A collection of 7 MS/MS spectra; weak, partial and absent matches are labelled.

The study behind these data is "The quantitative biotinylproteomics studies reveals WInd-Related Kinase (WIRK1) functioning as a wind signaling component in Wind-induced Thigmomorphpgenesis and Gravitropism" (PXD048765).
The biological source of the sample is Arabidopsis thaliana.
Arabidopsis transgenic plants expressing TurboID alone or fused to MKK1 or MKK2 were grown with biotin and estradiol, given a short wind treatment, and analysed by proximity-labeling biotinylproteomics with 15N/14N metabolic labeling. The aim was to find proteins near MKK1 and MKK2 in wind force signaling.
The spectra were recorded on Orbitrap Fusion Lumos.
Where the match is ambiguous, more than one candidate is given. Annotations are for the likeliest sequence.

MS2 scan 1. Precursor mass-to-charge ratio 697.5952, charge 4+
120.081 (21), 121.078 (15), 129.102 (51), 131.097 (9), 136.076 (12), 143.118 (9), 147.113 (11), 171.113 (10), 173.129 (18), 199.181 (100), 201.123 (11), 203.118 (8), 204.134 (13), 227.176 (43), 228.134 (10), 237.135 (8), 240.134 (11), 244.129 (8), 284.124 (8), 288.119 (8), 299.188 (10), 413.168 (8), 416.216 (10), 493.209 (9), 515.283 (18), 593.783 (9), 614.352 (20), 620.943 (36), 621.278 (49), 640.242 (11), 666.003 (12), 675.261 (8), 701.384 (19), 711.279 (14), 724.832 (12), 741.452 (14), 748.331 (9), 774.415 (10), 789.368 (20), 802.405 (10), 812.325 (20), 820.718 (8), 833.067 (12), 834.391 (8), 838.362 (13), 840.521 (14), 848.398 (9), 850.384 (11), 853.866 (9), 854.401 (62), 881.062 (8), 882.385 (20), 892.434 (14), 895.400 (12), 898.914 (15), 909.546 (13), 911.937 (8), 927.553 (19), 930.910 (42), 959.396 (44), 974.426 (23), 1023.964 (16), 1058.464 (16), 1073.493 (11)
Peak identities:
147.113,y1+
204.134,y2+
493.209,y4+
640.242,y5+
711.279,y6+
812.325,y7+
959.396,y8+
1058.464,y9+
593.783,y10++
724.832,y12++
853.866,y14++
882.385,y15++
930.910,y16++
620.943,y16+++
974.426,y17++
1023.964,y18++
1073.493,y19++
820.718,y22+++
854.401,y23+++
227.176,b2+
741.452,b7+
840.521,b8+
927.553,b9+
129.102,y1-H2O+
748.331,y7-CH4SO+
895.400,y8-CH4SO+
850.384,y15-CH4SO++
898.914,y16-CH4SO++
909.546,b9-H2O+
199.181,a2+
244.129,internal-DK
284.124,internal-PGE
288.119,internal-TGE
413.168,internal-PGEE
416.216,internal-TGEK
675.261,internal-PGEEFD
120.081,imm F
621.278,y16+++ 13C
Putative IDs:
- LLTGEKVVSPGEEFDKVFTAM(ox)C(cam)EGK: 0.99
Organism: Arabidopsis thaliana

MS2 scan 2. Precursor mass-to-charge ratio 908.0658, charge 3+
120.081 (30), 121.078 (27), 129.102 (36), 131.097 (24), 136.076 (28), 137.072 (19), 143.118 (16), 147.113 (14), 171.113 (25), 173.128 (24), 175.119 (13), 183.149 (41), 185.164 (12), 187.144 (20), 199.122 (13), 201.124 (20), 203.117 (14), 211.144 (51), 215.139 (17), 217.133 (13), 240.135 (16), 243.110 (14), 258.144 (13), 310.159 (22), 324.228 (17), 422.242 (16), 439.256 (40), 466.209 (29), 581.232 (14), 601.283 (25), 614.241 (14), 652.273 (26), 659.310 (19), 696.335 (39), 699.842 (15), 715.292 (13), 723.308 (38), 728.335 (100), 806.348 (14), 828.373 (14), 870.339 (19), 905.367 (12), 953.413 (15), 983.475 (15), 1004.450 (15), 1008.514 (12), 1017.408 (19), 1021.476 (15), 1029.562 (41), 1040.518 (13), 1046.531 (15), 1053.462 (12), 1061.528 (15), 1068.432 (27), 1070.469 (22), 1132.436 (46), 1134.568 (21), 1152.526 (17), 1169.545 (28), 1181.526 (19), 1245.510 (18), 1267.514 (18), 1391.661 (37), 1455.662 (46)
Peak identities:
175.119,y1+
466.209,y4+
581.232,y5+
652.273,y6+
723.308,y7+
870.339,y8+
1017.408,y9+
1132.436,y10+
1245.510,y11+
1455.662,y13+
728.335,y13++
1267.514,b13+
659.310,y7-CH4SO+
806.348,y8-CH4SO+
953.413,y9-CH4SO+
1068.432,y10-CH4SO+
1181.526,y11-CH4SO+
1391.661,y13-CH4SO+
696.335,y13-CH4SO++
614.241,b7-H3PO4+
715.292,b8-H3PO4+
828.373,b9-H3PO4+
1070.469,b12-H3PO4+
1169.545,b13-H3PO4+
243.110,internal-NAG
324.228,internal-PLI
439.256,internal-PLID
120.081,imm F
Putative IDs:
- GAES(ph)TDATLNAGVPLIDFM(ox)AADSGM(ox)R: 0.65
- GAEST(ph)DATLNAGVPLIDFM(ox)AADSGM(ox)R: 0.25
- GAESTDAT(ph)LNAGVPLIDFM(ox)AADSGM(ox)R: 0.05
The peaks do not settle the modification site.
Organism: Arabidopsis thaliana

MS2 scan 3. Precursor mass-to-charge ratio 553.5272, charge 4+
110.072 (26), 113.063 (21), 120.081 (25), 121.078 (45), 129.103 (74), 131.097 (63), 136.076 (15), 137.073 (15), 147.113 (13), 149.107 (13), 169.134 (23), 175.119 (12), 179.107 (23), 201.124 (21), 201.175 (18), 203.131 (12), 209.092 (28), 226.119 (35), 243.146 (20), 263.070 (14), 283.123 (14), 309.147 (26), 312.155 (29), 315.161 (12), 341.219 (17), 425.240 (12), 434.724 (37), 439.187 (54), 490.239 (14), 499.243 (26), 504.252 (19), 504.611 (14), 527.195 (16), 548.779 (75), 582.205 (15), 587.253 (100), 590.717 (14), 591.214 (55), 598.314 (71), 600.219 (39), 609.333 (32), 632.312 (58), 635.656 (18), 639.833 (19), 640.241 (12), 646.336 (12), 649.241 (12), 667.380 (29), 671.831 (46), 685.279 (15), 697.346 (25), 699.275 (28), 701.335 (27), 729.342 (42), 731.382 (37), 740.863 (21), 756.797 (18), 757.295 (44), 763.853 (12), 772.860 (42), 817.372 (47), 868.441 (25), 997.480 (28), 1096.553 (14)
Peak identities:
175.119,y1+
504.252,y4+
632.312,y5+
731.382,y6+
868.441,y7+
434.724,y7++
997.480,y8+
499.243,y8++
1096.553,y9+
548.779,y9++
598.314,y10++
671.831,y11++
729.342,y12++
772.860,y13++
243.146,b2+
667.380,b6+
740.863,b13++
490.239,y8-H2O++
639.833,y11-CH4SO++
697.346,y12-CH4SO++
763.853,y13-H2O++
226.119,b2-NH3+
312.155,internal-PVD
425.240,internal-PVDL
110.072,imm H
Putative IDs:
- NKPVDLSDM(ox)VVEHVQQNSR: 0.99

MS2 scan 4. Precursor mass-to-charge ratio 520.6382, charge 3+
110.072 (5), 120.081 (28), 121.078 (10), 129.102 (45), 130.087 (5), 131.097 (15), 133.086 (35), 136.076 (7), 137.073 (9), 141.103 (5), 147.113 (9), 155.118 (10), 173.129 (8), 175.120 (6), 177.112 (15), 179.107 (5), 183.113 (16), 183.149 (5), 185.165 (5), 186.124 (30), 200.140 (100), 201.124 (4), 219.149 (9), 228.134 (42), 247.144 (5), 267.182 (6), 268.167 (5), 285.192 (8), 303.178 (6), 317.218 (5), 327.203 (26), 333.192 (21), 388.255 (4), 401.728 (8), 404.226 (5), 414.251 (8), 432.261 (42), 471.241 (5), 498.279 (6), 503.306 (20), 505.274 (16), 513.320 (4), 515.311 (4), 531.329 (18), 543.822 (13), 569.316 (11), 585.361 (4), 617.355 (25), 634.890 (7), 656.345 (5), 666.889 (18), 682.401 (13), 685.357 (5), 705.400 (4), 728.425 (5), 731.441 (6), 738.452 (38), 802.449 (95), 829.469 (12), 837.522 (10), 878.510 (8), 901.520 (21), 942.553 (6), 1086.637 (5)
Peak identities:
147.113,y1+
317.218,y3+
388.255,y4+
705.400,y7+
802.449,y8+
401.728,y8++
901.520,y9+
515.311,y10++
1086.637,y11+
543.822,y11++
617.355,y12++
666.889,y13++
228.134,b2+
327.203,b3+
129.102,y1-H2O+
130.087,y1-NH3+
738.452,y8-CH4SO+
837.522,y9-CH4SO+
585.361,y12-CH4SO++
634.890,y13-CH4SO++
200.140,a2+
186.124,internal-GK
219.149,internal-VF-CO
247.144,internal-VF
268.167,internal-VPA
285.192,internal-GKV
333.192,internal-FGK
432.261,internal-VFGK
120.081,imm F
Putative IDs:
- NLVFGKVPAM(ox)VAGLK: 0.99

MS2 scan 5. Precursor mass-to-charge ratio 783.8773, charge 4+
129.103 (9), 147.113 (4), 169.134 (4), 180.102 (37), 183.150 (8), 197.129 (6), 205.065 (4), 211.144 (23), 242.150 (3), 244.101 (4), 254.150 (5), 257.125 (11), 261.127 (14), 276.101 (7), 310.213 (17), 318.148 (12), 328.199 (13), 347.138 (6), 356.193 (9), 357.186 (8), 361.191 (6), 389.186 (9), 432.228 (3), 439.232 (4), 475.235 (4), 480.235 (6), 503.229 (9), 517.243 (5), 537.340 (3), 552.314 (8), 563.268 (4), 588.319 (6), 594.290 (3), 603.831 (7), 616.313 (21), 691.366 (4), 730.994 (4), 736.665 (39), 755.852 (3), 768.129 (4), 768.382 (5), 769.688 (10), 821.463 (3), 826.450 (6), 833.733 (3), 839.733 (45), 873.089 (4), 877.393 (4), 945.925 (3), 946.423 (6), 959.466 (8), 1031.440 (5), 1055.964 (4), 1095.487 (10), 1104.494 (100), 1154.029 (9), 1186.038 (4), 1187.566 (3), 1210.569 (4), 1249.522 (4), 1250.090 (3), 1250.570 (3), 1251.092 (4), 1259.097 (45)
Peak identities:
147.113,y1+
563.268,y5+
691.366,y6+
959.466,y8+
480.235,y8++
1187.566,y10+
594.290,y10++
877.393,y15++
945.925,y16++
1055.964,y18++
1104.494,y19++
736.665,y19+++
1154.029,y20++
769.688,y20+++
1210.569,y21++
1259.097,y22++
839.733,y22+++
261.127,b2+
318.148,b3+
389.186,b4+
517.243,b6+
616.313,b7+
826.450,b9+
129.103,y1-H2O+
1095.487,y19-H2O++
1250.090,y22-H2O++
197.129,b2-CH4SO+
254.150,b3-CH4SO+
552.314,b7-CH4SO+
361.191,a4+
588.319,a7+
183.150,internal-PL-CO
205.065,internal-M(ox)G
211.144,internal-PL
257.125,internal-GAAG
276.101,internal-M(ox)GA
310.213,internal-VPL
347.138,internal-M(ox)GAA
946.423,y16++ 13C
Putative IDs:
- IM(ox)GAAGVPLVPGYHGHEQDIDHMKSEAEK: 0.99
Organism: Arabidopsis thaliana

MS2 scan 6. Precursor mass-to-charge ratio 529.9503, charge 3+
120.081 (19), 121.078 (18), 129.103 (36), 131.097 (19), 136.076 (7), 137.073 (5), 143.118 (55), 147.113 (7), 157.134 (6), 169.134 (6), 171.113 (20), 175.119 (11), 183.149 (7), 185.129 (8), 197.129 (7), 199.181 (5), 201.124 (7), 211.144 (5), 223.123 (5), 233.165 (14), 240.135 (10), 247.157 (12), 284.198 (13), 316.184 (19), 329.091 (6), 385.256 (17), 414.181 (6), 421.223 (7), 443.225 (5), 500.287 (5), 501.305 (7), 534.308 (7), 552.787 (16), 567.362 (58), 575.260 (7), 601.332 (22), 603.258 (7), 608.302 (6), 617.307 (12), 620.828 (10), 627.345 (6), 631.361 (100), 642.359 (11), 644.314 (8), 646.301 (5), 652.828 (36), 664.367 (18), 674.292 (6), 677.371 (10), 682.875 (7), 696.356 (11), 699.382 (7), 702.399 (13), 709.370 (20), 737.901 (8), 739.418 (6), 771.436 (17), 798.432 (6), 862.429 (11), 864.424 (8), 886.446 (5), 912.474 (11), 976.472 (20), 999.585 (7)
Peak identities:
175.119,y1+
421.223,y3+
534.308,y4+
631.361,y5+
316.184,y5++
702.399,y6+
862.429,y7+
976.472,y8+
552.787,y9++
617.307,y10++
652.828,y11++
709.370,y12++
171.113,b2+
284.198,b3+
886.446,b8+
567.362,y5-CH4SO+
798.432,y7-CH4SO+
912.474,y8-CH4SO+
608.302,y10-H2O++
620.828,y11-CH4SO++
644.314,y11-NH3++
677.371,y12-CH4SO++
143.118,a2+
157.134,internal-IA-CO
183.149,internal-PI-CO
185.129,internal-IA
211.144,internal-PI
443.225,internal-AEKN
Putative IDs:
- GLIAEKNC(cam)APIM(ox)VR: 0.99
Organism: Arabidopsis thaliana

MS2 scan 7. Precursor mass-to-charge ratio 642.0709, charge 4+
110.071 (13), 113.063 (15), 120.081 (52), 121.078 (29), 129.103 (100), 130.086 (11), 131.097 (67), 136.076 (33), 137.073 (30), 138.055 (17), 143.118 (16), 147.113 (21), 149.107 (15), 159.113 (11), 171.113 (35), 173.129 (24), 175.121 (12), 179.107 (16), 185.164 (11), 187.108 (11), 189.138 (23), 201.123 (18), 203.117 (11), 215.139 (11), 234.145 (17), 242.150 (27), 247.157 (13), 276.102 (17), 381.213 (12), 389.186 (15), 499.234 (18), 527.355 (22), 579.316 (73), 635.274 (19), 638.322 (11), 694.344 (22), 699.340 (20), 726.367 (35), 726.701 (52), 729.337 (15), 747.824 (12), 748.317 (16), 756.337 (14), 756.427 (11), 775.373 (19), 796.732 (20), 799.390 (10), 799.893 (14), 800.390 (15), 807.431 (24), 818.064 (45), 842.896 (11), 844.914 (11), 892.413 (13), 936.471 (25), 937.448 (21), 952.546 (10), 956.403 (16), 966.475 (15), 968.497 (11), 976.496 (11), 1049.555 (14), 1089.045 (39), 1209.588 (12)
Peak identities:
147.113,y1+
234.145,y2+
381.213,y3+
579.316,y5+
694.344,y6+
807.431,y7+
936.471,y8+
1049.555,y9+
1209.588,y10+
1089.045,y19++
726.367,y19+++
775.373,y20+++
818.064,y22+++
171.113,b2+
242.150,b3+
389.186,b4+
129.103,y1-H2O+
130.086,y1-NH3+
143.118,a2+
276.102,internal-GAM(ox)
120.081,imm F
726.701,y19+++ 13C
Putative IDs:
- LGAM(ox)PEGLKDAEKC(cam)IELDPTFSK: 0.99
Organism: Arabidopsis thaliana